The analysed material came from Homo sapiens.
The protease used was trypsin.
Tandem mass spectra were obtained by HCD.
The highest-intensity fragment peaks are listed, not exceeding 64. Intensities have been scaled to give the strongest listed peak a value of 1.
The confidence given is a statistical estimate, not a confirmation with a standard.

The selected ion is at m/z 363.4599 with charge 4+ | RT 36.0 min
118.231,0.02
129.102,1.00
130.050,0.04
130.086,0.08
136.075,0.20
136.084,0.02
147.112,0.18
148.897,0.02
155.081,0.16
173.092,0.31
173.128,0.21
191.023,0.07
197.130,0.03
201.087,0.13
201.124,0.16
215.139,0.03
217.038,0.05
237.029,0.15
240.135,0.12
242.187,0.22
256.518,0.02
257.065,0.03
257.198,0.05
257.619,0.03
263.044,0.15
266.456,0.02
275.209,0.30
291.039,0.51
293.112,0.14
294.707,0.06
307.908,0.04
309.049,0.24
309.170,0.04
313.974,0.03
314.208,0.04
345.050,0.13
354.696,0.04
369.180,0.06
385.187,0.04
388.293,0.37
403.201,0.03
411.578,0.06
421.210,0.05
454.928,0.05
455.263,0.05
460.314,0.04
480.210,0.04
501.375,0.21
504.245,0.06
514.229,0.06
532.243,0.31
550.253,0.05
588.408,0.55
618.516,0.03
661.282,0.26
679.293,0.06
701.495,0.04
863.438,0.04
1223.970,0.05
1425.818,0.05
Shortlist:
1. AEEKYEISLLKK (firm)
PTMs: none | Formula: C66H111N15O21 | Theoretical neutral mass: 1449.8079 Da | Share of listed intensity explained: 48% | Protein: Translin-associated factor X-interacting protein 1 (TSNAXIP1, Q2TAA8) | Position in protein: 139-150 | Taxon: Homo sapiens | Precursor neutral mass: 1449.810 Da
Peaks accounted for: 129.102 y_1-H2O, 588.408 y_5, 388.293 y_3, 173.092 a_2, 275.209 y_2, 501.375 y_4, 136.075 immonium Y, 147.112 y_1, 201.087 b_2, 130.086 y_1-NH3, 294.707 y_5^2, 550.253 int(EEKY), 257.198 y_2-H2O, 421.210 int(EKY), 314.208 int(ISL), 701.495 y_6, 403.201 int(EKY-H2O)